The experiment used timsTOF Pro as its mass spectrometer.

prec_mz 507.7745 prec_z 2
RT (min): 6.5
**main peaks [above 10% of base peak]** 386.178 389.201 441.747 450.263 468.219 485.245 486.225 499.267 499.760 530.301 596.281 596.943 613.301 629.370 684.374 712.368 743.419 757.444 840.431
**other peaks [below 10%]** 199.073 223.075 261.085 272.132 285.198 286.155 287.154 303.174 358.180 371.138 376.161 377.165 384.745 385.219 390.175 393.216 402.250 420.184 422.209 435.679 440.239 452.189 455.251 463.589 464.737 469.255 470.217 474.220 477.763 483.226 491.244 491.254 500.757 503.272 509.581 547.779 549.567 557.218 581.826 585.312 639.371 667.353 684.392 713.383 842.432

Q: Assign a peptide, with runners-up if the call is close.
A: DRNVQVQR
Est. probability: 99%
Lower-ranked matches: -

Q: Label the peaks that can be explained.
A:
b2: 272.132
y2-NH3: 286.155
y2: 303.174
a3: 358.180
y3-NH3: 385.219
b3: 386.178
y3: 402.250
y7-NH3++: 441.747
y7++: 450.263
b4-NH3: 468.219
b4: 485.245
precursor-NH3++: 499.267
y4: 530.301
a5: 585.312
b5-NH3: 596.281
b5: 613.301
y5: 629.370
a6: 684.374
b6: 712.368
y6: 743.419
b7: 840.431

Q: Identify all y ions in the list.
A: y2, y3, y4, y5, y6 and y7.